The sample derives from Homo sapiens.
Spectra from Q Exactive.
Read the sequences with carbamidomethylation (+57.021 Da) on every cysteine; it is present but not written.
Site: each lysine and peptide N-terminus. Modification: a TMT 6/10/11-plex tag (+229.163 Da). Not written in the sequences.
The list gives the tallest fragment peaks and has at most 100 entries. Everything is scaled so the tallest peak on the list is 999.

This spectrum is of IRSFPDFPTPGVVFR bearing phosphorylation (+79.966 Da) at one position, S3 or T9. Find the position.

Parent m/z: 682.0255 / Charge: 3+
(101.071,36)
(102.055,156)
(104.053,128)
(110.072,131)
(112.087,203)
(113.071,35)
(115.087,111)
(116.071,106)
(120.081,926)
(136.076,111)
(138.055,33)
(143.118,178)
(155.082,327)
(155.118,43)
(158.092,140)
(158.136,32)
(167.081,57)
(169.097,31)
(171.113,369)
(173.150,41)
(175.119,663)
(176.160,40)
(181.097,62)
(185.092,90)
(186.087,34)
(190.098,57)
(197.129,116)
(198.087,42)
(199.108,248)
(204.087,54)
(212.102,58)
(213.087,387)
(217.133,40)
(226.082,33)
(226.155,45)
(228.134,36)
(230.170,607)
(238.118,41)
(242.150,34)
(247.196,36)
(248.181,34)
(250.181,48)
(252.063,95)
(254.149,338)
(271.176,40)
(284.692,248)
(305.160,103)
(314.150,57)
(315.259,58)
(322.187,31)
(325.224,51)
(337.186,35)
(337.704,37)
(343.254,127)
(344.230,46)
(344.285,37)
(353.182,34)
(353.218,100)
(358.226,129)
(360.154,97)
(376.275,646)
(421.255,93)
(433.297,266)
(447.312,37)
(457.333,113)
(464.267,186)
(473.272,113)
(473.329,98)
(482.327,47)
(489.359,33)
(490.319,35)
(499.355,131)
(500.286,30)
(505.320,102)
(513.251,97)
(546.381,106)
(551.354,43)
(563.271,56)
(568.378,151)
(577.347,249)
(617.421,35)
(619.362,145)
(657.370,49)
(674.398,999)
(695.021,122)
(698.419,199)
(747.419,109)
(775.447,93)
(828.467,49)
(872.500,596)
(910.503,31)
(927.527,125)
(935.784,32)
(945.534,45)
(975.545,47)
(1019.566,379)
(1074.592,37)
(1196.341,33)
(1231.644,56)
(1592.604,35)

IRS(+79.97)FPDFPTPGVVFR, modified at S3. The ion evidence from b6++ at 513.251, y8 at 872.500 and y9 at 1019.566 matches a modified S3 and not a modification on T9.

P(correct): 0.99
Ion assignments:
m/z 175.12: y1
m/z 322.19: y2
m/z 421.26: y3
m/z 577.35: y5
m/z 674.40: y6
m/z 337.70: y6++
m/z 775.45: y7
m/z 872.50: y8
m/z 1019.57: y9
m/z 1231.64: y11
m/z 343.25: b1
m/z 499.36: b2
m/z 250.18: b2++
m/z 513.25: b6++
m/z 158.09: y1-NH3
m/z 305.16: y2-NH3
m/z 657.37: y6-NH3
m/z 482.33: b2-NH3
m/z 568.38: b3-H3PO4
m/z 284.69: b3-H3PO4++
m/z 358.23: b4-H3PO4++
m/z 927.53: b6-H3PO4
m/z 464.27: b6-H3PO4++
m/z 1074.59: b7-H3PO4
m/z 315.26: a1
m/z 155.08: PG internal
m/z 171.11: PT-CO internal
m/z 181.10: PT-H2O internal
m/z 185.09: PD-CO internal
m/z 199.11: PT internal
m/z 213.09: PD internal
m/z 254.15: PGV internal
m/z 353.18: PTPG internal
m/z 353.22: PGVV internal
m/z 360.15: FPD internal
m/z 500.29: PGVVF internal
m/z 112.09: Imm-R-NH3
m/z 120.08: Imm-F
m/z 230.17: cleaved tag